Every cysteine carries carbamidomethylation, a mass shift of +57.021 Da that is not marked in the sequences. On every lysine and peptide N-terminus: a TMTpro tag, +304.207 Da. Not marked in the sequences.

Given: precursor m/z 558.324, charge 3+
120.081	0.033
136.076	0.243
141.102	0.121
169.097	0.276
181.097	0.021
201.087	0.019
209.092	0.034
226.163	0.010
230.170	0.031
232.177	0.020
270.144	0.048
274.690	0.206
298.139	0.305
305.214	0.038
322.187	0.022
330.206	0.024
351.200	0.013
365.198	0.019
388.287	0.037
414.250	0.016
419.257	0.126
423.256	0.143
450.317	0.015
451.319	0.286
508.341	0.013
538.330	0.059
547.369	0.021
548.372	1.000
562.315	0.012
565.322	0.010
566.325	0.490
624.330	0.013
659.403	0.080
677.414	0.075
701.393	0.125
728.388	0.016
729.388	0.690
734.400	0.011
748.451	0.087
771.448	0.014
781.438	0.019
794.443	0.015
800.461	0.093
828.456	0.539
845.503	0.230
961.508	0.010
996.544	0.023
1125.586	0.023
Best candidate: NFYVPAEPK
Confidence in the match: 99%
Next best: none in contention
Molecular formula: C67[13C]14H123N13[15N]4O20
Share of listed intensity explained: 93%
Bonds covered: 8 of 8
Taxon: Homo sapiens
Measured neutral mass: 1671.950 Da
Termini: one end was not made by the enzyme
Peak identities: imm(F) (120.081); imm(Y) (136.076); internal PA-CO (141.102); internal PA (169.097); internal AE (201.087); y1²⁺ (226.163); y2²⁺ (274.690); internal PAE (298.139); tag ion (305.214); y3-H2O²⁺ (330.206); y5-H2O²⁺ (414.250); b1 (419.257); y5²⁺ (423.256); y1 (451.319); a2 (538.330); y2 (548.372); b2 (566.325); y3-H2O (659.403); y3 (677.414); a3 (701.393); b3 (729.388); y4 (748.451); a4 (800.461); b4 (828.456); y5 (845.503); b6 (996.544); b7 (1125.586)

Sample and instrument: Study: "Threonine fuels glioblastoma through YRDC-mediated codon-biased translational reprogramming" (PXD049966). The analysed material came from Homo sapiens. Sample details: strain: GSC456; material: glioblastoma stem cells; health: glioblastoma; fraction: 04. Proteolysis: trypsin. For these measurements the instrument was Orbitrap Fusion Lumos and fragmentation was done by HCD.